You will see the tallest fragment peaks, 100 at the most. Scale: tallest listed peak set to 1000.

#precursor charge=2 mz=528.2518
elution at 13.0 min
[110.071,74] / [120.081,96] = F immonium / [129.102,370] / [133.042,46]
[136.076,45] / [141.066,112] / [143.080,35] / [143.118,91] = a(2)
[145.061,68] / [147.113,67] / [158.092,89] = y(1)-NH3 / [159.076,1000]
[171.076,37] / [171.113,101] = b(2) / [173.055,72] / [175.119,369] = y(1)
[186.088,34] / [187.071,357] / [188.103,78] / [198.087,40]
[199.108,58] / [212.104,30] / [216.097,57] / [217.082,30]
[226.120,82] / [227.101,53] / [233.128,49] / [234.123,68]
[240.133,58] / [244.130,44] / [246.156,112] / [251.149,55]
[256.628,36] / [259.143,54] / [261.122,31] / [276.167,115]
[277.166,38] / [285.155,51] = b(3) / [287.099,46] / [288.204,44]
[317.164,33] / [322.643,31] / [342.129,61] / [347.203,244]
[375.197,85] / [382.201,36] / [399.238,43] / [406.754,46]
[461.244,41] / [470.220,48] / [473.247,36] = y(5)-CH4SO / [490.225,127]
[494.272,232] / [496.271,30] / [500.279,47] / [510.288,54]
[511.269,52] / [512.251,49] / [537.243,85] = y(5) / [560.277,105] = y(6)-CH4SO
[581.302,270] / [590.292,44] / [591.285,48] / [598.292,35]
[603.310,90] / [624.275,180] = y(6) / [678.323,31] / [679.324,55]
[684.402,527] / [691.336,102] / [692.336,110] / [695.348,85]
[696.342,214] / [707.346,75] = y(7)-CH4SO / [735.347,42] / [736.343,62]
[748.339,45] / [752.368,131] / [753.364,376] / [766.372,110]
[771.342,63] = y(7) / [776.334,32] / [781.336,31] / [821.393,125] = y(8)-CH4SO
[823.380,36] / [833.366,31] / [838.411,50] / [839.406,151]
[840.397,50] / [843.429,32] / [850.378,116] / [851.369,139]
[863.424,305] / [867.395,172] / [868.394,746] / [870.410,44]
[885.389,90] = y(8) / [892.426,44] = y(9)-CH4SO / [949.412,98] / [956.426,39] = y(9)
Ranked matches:
- VANFSGM(ox)TGR: 0.90
Chemical formula: C43H70N14O15S
Calculated monoisotopic mass: 1054.4866 Da
Error: +2.3 ppm
Bonds covered: 6 of 9
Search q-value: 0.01
Source protein: Serpin domain-containing protein (LOC107131803, A0A3Q1LMW6)
Observed mass: 1054.489 Da

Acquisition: Sampled organism(s): Bos taurus. Sample conditions: strain: Holstein; material: rumen epithelium. Proteins were digested with trypsin. Acquisition details: instrument Q Exactive HF, fragmentation HCD.